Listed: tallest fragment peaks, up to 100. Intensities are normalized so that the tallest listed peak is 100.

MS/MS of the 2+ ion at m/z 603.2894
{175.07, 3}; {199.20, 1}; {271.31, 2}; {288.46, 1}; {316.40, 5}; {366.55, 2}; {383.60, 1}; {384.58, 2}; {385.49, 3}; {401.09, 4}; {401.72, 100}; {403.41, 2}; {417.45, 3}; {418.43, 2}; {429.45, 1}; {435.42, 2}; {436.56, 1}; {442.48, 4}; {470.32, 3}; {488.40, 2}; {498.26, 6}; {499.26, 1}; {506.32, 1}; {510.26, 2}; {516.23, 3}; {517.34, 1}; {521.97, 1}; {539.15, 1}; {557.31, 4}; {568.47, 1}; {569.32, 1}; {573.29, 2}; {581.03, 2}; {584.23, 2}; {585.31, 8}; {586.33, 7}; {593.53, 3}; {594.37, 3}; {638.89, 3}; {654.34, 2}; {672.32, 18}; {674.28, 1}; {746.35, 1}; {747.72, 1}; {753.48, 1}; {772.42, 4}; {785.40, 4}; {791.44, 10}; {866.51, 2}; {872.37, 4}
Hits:
1) EGFSIDDGPIR (high)
Modifications: none | Elemental formula: C52H80N14O19 | Error: -6.8 ppm | Backbone bonds with an ion: 6 of 10 | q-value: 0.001 | Source protein: Uncharacterized protein (BEMITA_LOCUS12405, A0A9P0F686) | Position in protein: 208-218 | Species: Bemisia tabaci | Neutral mass: 1204.564 Da
Peak annotations:
mz,ion
175.07,y(1)
510.26,y(9)^2+
516.23,b(5)-H2O
557.31,y(5)
594.37,precursor-H2O^2+
672.32,y(6)
785.40,y(7)
872.37,y(8)

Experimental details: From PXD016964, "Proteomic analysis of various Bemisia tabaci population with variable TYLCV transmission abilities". Sampled organism(s): Bemisia tabaci. Experimental condition: material: whole adult insects; medium: cotton seedlings. enzyme=trypsin. Instrument = LTQ Orbitrap Velos. Fragment m/z values are accurate only to about 0.5.